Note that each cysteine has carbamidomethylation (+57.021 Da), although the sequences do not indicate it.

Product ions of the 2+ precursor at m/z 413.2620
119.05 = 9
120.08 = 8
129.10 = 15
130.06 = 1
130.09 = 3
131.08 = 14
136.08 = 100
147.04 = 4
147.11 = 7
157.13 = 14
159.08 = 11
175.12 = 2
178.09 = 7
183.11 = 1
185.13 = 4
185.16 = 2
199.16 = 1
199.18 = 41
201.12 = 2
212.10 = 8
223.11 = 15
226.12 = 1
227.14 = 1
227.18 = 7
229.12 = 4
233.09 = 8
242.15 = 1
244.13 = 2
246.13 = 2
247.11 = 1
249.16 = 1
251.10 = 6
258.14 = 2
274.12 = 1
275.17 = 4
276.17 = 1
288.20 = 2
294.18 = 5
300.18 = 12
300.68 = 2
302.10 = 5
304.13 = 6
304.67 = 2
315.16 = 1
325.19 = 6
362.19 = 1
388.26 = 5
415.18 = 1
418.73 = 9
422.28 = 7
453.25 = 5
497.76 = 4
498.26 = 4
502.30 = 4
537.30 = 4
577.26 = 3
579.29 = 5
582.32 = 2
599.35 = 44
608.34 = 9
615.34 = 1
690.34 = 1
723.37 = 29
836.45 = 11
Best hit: LIPNIQK (prob. 95%)
Modifications: none | Molecular formula: C38H68N10O10 | Error: -3.1 ppm | Intensity explained: 31% | Cleavages seen: 5 of 6 | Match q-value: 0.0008 | Order not shown by the fragments: none
Annotated peaks: 129.10 y1-H2O | 130.09 y1-NH3 | 147.11 y1 | 199.18 a2 | 227.18 b2 | 258.14 y2-NH3 | 275.17 y2 | 300.18 y5++ | 325.19 internal IPN | 388.26 y3 | 453.25 internal PNIQ | 502.30 y4 | 582.32 y5-NH3 | 599.35 y5

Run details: The sample: organism: Liquorilactobacillus hordei; strain: TMW 1.1822; material: whole culture cells; treatment: none (single culture); time: 10 hour; medium: water kefir medium. The peptides result from digestion with trypsin. For these measurements the instrument was Q Exactive HF and fragmentation was done by HCD.